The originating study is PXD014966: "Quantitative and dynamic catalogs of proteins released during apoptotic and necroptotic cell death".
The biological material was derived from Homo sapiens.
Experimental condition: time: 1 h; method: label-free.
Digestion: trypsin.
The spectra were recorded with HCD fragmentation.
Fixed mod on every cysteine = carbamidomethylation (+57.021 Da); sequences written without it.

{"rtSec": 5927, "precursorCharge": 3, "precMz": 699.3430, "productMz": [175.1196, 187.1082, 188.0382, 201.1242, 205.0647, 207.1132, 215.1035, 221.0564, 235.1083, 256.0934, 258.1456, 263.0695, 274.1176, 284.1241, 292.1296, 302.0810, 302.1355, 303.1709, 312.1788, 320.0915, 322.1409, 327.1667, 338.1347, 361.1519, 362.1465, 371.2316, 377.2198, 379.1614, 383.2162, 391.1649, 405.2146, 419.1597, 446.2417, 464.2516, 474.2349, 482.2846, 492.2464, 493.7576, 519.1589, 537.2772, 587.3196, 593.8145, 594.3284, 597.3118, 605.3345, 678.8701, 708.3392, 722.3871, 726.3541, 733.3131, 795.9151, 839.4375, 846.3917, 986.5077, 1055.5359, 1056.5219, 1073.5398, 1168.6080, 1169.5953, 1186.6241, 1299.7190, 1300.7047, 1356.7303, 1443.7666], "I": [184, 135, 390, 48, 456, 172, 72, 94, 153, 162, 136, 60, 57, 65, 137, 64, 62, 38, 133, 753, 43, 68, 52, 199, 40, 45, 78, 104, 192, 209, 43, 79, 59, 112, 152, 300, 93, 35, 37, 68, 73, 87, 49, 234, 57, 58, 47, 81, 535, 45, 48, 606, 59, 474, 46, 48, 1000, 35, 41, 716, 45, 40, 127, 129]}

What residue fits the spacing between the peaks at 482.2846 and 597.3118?
The gap is 115.0272, which matches aspartate (D), residue mass 115.0269.

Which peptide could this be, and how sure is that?
GM[Oxidation]DVSFSGILSFIEDVAHR
Estimated confidence: very strong

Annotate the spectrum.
[(175.1196, "y1"), (187.1082, "internal-VS"), (201.1242, "internal-LS"), (205.0647, "b2"), (207.1132, "internal-SF-28"), (215.1035, "internal-DV"), (235.1083, "internal-SF"), (256.0934, "b3-64"), (258.1456, "internal-SGI"), (263.0695, "internal-M[Oxidation]D"), (274.1176, "internal-FSG-18"), (284.1241, "internal-DVS-18"), (292.1296, "internal-FSG"), (302.0810, "b3-18"), (302.1355, "internal-DVS"), (312.1788, "y2"), (320.0915, "b3"), (322.1409, "internal-SFS"), (371.2316, "internal-SGIL"), (379.1614, "internal-SFSG"), (383.2162, "y3"), (391.1649, "a4"), (405.2146, "internal-FSGI"), (419.1597, "b4"), (482.2846, "y4"), (493.7576, "y8^2+"), (537.2772, "y9^2+"), (593.8145, "y10^2+"), (597.3118, "y5"), (678.8701, "y12^2+"), (708.3392, "y6-18"), (722.3871, "y13^2+"), (726.3541, "y6"), (733.3131, "b8-64"), (795.9151, "y14^2+"), (839.4375, "y7"), (986.5077, "y8"), (1055.5359, "y9-18"), (1056.5219, "y9-17"), (1073.5398, "y9"), (1168.6080, "y10-18"), (1169.5953, "y10-17"), (1186.6241, "y10"), (1299.7190, "y11"), (1356.7303, "y12"), (1443.7666, "y13")]

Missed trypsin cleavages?
None.

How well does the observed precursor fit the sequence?
The calculated m/z equals 699.3421; accordingly, the error equals +1.3 ppm.